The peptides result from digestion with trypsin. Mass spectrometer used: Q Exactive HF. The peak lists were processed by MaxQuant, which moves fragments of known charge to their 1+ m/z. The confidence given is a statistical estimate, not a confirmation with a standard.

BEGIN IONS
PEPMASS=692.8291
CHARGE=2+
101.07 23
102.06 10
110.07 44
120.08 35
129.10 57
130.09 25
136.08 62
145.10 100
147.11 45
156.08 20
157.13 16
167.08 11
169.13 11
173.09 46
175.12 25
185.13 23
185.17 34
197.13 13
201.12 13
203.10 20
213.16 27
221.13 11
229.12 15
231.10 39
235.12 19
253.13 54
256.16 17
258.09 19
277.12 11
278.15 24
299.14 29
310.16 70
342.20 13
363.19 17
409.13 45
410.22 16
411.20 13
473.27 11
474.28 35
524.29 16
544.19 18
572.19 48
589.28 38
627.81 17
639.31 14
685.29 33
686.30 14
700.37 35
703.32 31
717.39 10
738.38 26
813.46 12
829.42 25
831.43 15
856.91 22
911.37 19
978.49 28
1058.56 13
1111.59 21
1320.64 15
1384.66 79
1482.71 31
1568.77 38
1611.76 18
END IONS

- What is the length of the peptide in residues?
  11 residues.

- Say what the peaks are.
  147.11	y1 +K
278.15	y2 +M
474.28	y4 +PV
700.37	y6 +PE
813.46	y7 +L
409.13	b3 +[-17.0265]-QC[+57.0215]H
572.19	b4 +Y
911.37	b7 +LPE
129.10	y1-H2O
130.09	y1-NH3
101.07	Q immonium
102.06	E immonium
110.07	H immonium
136.08	Y immonium

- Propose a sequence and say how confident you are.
  #1 [-17.0265]-QC[+57.0215]HYLPEPVMK (very high, 99%)

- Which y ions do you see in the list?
  y1, y2, y4, y6 and y7.

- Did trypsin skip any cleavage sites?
  Zero missed sites.

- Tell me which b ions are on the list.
  b3, b4 and b7.